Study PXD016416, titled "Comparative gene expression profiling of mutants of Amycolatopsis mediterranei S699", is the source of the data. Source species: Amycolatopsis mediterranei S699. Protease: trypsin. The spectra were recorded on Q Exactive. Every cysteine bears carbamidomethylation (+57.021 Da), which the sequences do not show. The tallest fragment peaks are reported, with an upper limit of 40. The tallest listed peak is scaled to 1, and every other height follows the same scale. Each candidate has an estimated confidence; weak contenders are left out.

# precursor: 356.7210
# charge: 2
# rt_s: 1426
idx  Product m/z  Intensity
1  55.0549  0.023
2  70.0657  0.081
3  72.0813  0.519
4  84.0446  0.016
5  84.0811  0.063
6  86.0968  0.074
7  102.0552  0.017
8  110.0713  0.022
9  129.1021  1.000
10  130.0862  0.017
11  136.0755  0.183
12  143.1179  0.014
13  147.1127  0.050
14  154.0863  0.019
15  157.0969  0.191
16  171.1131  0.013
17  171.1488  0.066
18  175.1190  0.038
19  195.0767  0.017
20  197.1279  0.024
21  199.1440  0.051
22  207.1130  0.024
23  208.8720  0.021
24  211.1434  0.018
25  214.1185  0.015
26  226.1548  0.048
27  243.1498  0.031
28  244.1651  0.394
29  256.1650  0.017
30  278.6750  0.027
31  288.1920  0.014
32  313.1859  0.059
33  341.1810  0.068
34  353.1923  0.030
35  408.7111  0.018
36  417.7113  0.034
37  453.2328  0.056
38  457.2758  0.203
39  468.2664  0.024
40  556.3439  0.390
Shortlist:
1) GVVVNPK (fairly high, 90%)
Precursor error: -0.7 ppm
Source protein: Peptide deformylase (def, A0A9R0UDY4)
Organism: Amycolatopsis mediterranei
Residues the ladder does not order: G1-V2, V4-N5
Ions assigned: 70.0657 = immonium P, 72.0813 = immonium V, 84.0811 = immonium K-NH3, 129.1021 = a2, 130.0862 = y1-NH3, 147.1127 = y1, 157.0969 = b2, 171.1488 = VV-CO internal, 199.1440 = VV internal, 214.1185 = VN internal, 226.1548 = y2-H2O, 244.1651 = y2, 256.1650 = b3, 278.6750 = y5(2+), 313.1859 = VVN internal, 341.1810 = y3-NH3, 457.2758 = y4, 556.3439 = y5